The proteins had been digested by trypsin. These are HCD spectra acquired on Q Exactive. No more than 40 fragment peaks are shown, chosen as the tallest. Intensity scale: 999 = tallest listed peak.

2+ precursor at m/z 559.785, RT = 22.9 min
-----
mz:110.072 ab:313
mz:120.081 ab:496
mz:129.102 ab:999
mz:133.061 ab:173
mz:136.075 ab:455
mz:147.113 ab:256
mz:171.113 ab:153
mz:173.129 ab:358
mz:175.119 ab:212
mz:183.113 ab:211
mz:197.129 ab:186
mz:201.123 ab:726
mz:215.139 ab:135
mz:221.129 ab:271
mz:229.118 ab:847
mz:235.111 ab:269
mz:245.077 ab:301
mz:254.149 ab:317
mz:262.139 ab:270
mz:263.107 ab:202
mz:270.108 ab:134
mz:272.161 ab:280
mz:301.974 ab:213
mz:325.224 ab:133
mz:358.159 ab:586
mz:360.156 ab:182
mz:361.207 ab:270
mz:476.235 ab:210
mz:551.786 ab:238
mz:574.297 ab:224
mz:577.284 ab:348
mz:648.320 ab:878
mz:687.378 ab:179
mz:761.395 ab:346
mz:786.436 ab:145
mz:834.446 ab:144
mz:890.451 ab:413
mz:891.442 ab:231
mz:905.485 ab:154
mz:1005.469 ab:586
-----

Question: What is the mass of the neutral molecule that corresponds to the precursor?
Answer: Multiplying (m/z − 1.00728) by 2 gives a neutral mass of 1117.555 Da.

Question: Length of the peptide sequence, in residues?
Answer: Its length is 10 residues.

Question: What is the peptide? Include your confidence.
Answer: IDEIATDVDK
Est. probability: 99%
Other candidates: none

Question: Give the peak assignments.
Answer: 147.113 is y(1) | 262.139 is y(2) | 361.207 is y(3) | 476.235 is y(4) | 577.284 is y(5) | 648.320 is y(6) | 761.395 is y(7) | 890.451 is y(8) | 1005.469 is y(9) | 229.118 is b(2) | 358.159 is b(3) | 129.102 is y(1)-H2O | 201.123 is a(2) | 245.077 is int. DE

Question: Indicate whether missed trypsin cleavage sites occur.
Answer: None.

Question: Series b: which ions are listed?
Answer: b2 and b3.

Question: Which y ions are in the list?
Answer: y1, y2, y3, y4, y5, y6, y7, y8 and y9.

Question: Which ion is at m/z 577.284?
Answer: m/z 577.284 corresponds to y(5), i.e. the last 5 residues (TDVDK), charge 1+.